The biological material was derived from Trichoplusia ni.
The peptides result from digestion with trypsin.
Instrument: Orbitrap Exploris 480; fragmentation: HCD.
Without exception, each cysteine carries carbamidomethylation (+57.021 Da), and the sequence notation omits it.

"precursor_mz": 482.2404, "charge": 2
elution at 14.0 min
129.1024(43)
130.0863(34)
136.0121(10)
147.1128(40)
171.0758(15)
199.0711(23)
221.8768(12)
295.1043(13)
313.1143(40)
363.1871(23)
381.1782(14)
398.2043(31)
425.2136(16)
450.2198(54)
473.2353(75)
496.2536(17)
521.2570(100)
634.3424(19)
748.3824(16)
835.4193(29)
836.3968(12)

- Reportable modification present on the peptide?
  None to report.

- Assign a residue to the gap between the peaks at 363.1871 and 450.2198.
  Gap 87.0327: serine (S), residue mass 87.0320.

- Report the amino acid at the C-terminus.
  K, that is, lysine.

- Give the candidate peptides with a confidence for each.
  #1 QSNIASSEK [near certain]

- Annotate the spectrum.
  129.1024  y1-H2O
130.0863  y1-NH3
147.1128  y1
199.0711  b2-NH3
313.1143  b3-NH3
363.1871  y3
425.2136  b4-H2O
450.2198  y4
473.2353  precursor-H2O++
496.2536  b5-H2O
521.2570  y5
634.3424  y6
748.3824  y7
835.4193  y8

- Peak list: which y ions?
  y1, y3, y4, y5, y6, y7 and y8.

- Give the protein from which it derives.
  Protein MON2 homolog (LOC113498275, A0A7E5W0C2), residues 1097 to 1105.